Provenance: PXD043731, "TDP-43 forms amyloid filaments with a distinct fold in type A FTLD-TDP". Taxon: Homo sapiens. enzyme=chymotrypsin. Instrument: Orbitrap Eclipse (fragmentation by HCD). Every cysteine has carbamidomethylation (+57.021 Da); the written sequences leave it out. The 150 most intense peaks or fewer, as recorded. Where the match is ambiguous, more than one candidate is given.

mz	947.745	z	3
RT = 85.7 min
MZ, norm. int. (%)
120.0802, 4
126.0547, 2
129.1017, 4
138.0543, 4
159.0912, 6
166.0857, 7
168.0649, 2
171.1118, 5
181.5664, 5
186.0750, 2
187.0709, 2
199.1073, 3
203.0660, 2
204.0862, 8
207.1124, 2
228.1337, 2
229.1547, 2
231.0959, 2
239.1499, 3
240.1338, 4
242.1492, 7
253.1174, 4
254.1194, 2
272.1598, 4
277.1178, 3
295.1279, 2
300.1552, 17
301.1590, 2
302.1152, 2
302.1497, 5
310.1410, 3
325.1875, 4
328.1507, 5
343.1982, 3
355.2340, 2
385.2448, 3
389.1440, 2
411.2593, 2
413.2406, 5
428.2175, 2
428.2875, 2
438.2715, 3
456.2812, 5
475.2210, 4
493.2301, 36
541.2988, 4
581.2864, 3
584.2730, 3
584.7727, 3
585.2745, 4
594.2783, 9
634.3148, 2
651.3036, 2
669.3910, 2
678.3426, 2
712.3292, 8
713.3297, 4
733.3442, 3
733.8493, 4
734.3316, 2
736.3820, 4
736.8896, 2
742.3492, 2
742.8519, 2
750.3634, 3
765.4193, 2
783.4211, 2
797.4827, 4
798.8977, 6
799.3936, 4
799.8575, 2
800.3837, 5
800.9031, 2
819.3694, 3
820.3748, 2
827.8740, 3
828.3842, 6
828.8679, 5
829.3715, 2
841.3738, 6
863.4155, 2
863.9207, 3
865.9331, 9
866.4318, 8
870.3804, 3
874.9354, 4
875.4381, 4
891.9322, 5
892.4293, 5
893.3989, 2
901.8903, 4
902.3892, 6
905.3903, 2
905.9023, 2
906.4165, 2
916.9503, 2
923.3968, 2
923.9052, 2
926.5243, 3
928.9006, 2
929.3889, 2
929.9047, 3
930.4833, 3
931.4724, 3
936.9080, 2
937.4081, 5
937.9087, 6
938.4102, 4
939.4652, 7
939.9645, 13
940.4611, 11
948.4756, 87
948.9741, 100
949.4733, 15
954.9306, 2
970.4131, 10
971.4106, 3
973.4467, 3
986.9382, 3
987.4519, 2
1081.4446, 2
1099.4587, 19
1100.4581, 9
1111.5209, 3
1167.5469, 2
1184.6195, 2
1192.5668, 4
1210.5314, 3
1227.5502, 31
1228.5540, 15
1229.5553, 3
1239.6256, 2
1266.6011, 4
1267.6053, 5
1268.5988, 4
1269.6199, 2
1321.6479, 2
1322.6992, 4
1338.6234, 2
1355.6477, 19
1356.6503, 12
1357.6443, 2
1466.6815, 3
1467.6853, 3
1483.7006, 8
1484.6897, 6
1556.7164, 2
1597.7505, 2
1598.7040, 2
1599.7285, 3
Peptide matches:
1. AGHDNRVSCLGVTDDGM(ox)AVATGSWDSF	probable, 90%
Chemical formula: C117H177N35O44S2
Calculated mass: 2840.2130 Da
Intensity explained: 8%
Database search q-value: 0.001
Observed mass: 2840.213 Da
Order taken from the database: A1-R6, S8-G11, T13-G16, M17-A18, A20-D25
Peak labels: 120.0802: immonium F, 159.0912: immonium W, 166.0857: y1, 253.1174: y2, 584.2730: b11^2+, 584.7727: b11^2+ M+1, 585.2745: b11^2+ M+2, 651.3036: b6, 733.3442: b7-NH3, 750.3634: b7, 819.3694: b8-H2O, 820.3748: b8-H2O M+1, 827.8740: b16^2+, 870.3804: y8, 936.9080: b18^2+, 1167.5469: b11, 1266.6011: b12, 1267.6053: b12 M+1, 1268.5988: b12 M+2